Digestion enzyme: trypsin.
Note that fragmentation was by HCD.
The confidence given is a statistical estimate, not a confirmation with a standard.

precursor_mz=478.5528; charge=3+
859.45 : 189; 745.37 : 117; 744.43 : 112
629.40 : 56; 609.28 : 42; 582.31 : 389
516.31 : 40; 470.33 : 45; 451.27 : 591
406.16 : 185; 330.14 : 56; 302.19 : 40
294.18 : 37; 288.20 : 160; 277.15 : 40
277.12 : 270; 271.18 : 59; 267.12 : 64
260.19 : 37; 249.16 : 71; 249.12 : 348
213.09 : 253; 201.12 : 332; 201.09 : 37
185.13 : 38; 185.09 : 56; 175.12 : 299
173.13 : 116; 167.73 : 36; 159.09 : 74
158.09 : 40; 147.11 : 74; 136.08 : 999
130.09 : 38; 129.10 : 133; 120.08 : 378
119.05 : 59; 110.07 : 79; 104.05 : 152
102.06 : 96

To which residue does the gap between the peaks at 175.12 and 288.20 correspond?
Gap of 113.08 observed, consistent with residue mass 113.08 for leucine or isoleucine (L/I).

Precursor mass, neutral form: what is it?
Evaluating 3 × (m/z − 1.00728) gives 1432.637 Da.

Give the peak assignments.
y1	175.12
y2	288.20
y3	451.27
y4	582.31
y5	745.37
b2	277.12
b3	406.16
y1-17	158.09
y2-17	271.18
a2	249.12
internal-PD-28	185.09
internal-EA	201.09
internal-PD	213.09
immonium E	102.06
immonium M	104.05
immonium F	120.08
immonium Y	136.08

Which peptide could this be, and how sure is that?
FEEAPDYMYLR - confident

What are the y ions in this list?
y1, y2, y3, y4 and y5.

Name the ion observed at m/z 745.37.
m/z 745.37 is assigned as y5, that is, the last 5 residues (YMYLR), charge 1+.